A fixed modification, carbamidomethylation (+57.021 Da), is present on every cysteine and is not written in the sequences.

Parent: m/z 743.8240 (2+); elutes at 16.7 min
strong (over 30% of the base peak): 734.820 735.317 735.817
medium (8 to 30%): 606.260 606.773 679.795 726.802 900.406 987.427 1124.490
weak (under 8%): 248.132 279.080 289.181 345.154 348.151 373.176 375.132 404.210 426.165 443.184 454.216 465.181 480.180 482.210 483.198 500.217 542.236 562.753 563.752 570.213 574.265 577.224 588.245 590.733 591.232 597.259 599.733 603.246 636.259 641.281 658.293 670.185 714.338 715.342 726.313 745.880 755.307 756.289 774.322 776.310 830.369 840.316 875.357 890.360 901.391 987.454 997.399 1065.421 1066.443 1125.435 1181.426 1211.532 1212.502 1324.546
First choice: QFSHSADFYDAAK, 0.99
Modified residues: none; Molecular formula: C67H91N17O22; Calculated monoisotopic mass: 1485.6525 Da; Error: -12.8 ppm; Matched intensity: 72%; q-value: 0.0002; Order not shown by the fragments: F8-Y9, A11-K13
Fragment ions:
- 289.181: y3
- 345.154: b3-H2O
- 404.210: y4
- 426.165: int DFY
- 482.210: b4-H2O
- 483.198: b4-NH3
- 500.217: b4
- 542.236: b9^2+
- 562.753: y10^2+
- 590.733: b10-H2O^2+
- 591.232: b10-NH3^2+
- 597.259: y11-H2O^2+
- 599.733: b10^2+
- 606.260: y11^2+
- 658.293: b6
- 679.795: y12^2+
- 714.338: y6
- 734.820: p-H2O^2+
- 735.317: p-NH3^2+
- 735.817: p-NH3^2+ iso1
- 755.307: b7-H2O
- 756.289: b7-NH3
- 900.406: y8
- 987.454: y9
- 1065.421: b9-H2O
- 1066.443: b9-NH3
- 1124.490: y10
- 1181.426: b10-NH3
- 1211.532: y11

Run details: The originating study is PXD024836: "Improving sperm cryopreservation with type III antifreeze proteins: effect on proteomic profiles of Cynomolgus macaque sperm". Digestion: trypsin. Note that the instrument was timsTOF Pro.